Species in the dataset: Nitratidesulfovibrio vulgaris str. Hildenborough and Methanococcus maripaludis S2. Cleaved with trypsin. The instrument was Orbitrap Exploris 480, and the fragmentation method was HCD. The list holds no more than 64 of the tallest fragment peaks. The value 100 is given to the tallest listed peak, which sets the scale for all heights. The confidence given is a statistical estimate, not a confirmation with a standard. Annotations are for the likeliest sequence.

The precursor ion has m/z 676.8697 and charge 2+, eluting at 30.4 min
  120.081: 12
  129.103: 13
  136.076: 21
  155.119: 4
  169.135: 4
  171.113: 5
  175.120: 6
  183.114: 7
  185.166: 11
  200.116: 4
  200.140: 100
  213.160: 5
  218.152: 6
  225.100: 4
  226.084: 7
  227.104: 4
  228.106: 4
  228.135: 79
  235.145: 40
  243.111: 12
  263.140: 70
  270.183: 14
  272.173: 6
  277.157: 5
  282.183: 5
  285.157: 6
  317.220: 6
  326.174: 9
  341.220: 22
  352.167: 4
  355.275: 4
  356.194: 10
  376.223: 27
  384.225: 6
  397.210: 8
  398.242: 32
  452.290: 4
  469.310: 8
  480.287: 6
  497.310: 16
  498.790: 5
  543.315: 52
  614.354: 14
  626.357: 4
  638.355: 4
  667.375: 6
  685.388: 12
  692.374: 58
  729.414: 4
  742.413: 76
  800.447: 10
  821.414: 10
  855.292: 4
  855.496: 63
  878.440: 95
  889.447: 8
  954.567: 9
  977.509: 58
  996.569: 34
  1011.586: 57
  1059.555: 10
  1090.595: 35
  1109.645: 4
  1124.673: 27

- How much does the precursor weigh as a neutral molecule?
  It comes to 1351.725 Da, via (m/z − 1.00728) × 2.

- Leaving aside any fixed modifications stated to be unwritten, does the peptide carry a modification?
  The answer is no.

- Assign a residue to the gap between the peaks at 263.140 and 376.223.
  Taking the difference yields 113.083, in agreement with leucine or isoleucine (L/I), residue mass 113.084.

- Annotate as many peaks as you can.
  120.081 is imm. F, 136.076 is imm. Y, 175.120 is y1, 235.145 is a2, 263.140 is b2, 270.183 is int(LVG), 376.223 is b3, 692.374 is y6, 821.414 is y7, 878.440 is y8, 977.509 is y9, 1090.595 is y10

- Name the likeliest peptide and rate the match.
  VYLVGEPSVSFR, probability 0.99
Probable co-eluting peptide: NIIGVIGAAPEVAK (2+), giving 218.152 is y2, 228.135 is b2, 317.220 is y3, 341.220 is b3, 398.242 is b4, 497.310 is b5, 543.315 is y5, 614.354 is y6, 685.388 is y7, 742.413 is y8, 855.496 is y9, 954.567 is y10, 1011.586 is y11, 1124.673 is y12